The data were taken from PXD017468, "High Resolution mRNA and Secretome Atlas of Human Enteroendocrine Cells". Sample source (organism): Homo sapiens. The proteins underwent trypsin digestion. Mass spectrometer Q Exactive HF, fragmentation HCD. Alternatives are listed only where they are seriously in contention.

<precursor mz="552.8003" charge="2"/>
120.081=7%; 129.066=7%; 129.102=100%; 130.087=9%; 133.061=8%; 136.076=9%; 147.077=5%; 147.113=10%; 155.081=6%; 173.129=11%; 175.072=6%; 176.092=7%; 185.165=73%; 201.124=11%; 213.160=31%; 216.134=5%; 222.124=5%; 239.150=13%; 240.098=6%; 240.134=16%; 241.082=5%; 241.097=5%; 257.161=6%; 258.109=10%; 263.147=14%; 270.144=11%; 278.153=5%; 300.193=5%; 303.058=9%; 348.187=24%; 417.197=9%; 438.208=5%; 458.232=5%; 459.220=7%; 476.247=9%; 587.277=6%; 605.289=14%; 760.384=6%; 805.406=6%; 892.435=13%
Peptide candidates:
* VLSSIEQKSN - high
Modified residues: none
Theoretical neutral mass: 1103.5823 Da
Error: +3.4 ppm
Cleavages seen: 6 of 9
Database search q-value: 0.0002
Taxon: Homo sapiens
Observed mass: 1103.586 Da
Specificity: one end was not made by the enzyme
Order taken from the database: V1-L2, S4-I5, K8-S9
Peak identities:
133.06 → y1
185.17 → a2
213.16 → b2
300.19 → b3
348.19 → y3
417.20 → internal SSIE
438.21 → y8-NH3(2+)
458.23 → y4-H2O
459.22 → y4-NH3
476.25 → y4
587.28 → y5-H2O
605.29 → y5
805.41 → y7
892.44 → y8